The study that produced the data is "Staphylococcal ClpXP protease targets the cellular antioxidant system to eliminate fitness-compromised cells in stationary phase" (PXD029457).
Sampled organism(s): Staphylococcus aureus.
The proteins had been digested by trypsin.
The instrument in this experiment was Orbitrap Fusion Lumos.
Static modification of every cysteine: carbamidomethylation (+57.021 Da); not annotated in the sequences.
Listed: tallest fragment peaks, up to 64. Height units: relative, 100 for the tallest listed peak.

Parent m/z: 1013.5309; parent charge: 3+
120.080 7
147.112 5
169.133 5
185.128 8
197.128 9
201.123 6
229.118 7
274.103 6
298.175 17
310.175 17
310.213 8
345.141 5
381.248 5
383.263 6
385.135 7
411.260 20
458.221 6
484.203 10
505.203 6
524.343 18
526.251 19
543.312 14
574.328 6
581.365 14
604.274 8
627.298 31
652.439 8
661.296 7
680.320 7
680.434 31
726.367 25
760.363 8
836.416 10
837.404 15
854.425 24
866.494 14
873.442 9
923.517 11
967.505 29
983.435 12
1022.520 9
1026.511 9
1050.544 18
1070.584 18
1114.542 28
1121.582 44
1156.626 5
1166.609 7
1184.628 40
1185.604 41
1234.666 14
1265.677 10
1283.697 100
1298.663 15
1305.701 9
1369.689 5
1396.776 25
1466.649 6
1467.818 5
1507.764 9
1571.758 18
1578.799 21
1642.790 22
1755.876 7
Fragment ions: b13 = 1283.697; y10-CH4SO = 1121.582; b12 = 1184.628; b7 = 680.434; y5 = 627.298; y8 = 967.505; y9 = 1114.542; y6 = 726.367; b14 = 1396.776; y7 = 854.425; y15 = 1642.790; y15-CH4SO = 1578.799; b4 = 411.260; y4 = 526.251; y14 = 1571.758; y9-CH4SO = 1050.544; b5 = 524.343; b11 = 1070.584; y2 = 310.175; b3 = 298.175; y7-NH3 = 837.404; y11 = 1298.663; b9 = 866.494; b6 = 581.365; y11-CH4SO = 1234.666; b10 = 923.517; y7-H2O = 836.416; b13-H2O = 1265.677; y14-CH4SO = 1507.764; y12-CH4SO = 1305.701; a7 = 652.439; int IA = 185.128; immonium F = 120.080; y16 = 1755.876; b12-H2O = 1166.609; a4 = 383.263; int ASD = 274.103; int VT = 201.123; y12 = 1369.689; a12 = 1156.626; y1 = 147.112; b15 = 1467.818; int ASDA = 345.141
Top hit: SPLLLGVGEGFNVIASDALAM[+15.9949]LQVTSEYK - 0.99
Modified residues: oxidation on M21 | Molecular formula: C136H220N32O44S | Monoisotopic mass: 3037.5682 Da | Error: +0.9 ppm | Source protein: Glutamine--fructose-6-phosphate aminotransferase [isomerizing] (glmS, P64227) | Protein's organism: Staphylococcus aureus | Order not shown by the fragments: S1-L3, G8-E9, S16-D17, L19-A20, S26-E27